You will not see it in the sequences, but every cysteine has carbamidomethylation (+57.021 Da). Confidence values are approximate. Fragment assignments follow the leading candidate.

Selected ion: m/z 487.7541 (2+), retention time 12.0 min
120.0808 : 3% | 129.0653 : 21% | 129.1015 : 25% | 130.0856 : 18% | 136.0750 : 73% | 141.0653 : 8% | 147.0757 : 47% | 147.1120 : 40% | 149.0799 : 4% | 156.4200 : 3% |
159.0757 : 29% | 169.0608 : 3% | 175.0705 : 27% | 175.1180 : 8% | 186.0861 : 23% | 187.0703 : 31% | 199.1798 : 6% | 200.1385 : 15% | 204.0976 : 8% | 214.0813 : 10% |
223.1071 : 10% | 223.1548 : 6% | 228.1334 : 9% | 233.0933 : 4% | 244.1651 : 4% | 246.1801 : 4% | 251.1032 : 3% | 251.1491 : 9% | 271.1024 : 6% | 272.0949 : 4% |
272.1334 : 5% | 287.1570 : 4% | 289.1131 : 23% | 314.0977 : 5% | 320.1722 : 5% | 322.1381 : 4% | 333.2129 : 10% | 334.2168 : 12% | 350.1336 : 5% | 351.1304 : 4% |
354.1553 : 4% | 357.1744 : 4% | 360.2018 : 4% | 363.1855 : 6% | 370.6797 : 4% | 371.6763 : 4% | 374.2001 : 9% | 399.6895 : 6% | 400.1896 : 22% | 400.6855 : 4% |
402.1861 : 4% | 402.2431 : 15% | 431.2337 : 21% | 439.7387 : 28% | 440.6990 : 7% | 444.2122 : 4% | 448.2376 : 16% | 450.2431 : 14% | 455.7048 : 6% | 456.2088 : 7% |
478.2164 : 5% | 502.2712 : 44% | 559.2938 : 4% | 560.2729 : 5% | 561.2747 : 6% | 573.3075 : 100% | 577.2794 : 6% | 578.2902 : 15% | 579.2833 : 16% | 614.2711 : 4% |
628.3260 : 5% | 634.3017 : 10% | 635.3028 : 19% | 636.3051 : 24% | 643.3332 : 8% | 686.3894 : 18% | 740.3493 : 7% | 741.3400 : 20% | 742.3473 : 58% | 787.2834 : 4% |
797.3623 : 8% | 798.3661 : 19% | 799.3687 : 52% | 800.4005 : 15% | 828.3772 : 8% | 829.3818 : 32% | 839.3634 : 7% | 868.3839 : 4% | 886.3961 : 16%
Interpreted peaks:
  175.1180 y1 +R
  431.2337 y4 +AAN
  502.2712 y5 +A
  573.3075 y6 +A
  287.1570 y6^2+
  686.3894 y7 +I
  175.0705 b2 +SS
  289.1131 b3 +N
  272.1334 y2-17
  271.1024 b3-18
  456.2088 b5-17
  147.0757 a2
Assignment: SSNIAAAANR
ID confidence: 0.99
Alternatives: -
PTMs: none
Chemical formula: C38H67N15O15
Theoretical neutral mass: 973.4941 Da
Precursor mass error: -0.5 ppm
Bond coverage: 6 of 9
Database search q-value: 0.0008
From protein: Nucleoporin NUP35 (npp-19, Q09601)
Position in protein: 285-294
Neutral mass: 973.494 Da
Stretches of unproven order: A7-N9

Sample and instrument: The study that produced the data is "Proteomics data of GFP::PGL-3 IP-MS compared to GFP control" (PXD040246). Source species: Caenorhabditis elegans. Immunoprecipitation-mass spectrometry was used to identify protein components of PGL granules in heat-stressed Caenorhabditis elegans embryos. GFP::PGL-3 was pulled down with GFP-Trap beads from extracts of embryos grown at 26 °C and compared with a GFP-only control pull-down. Protease: trypsin. Data were collected with HCD fragmentation on Orbitrap Exploris 480.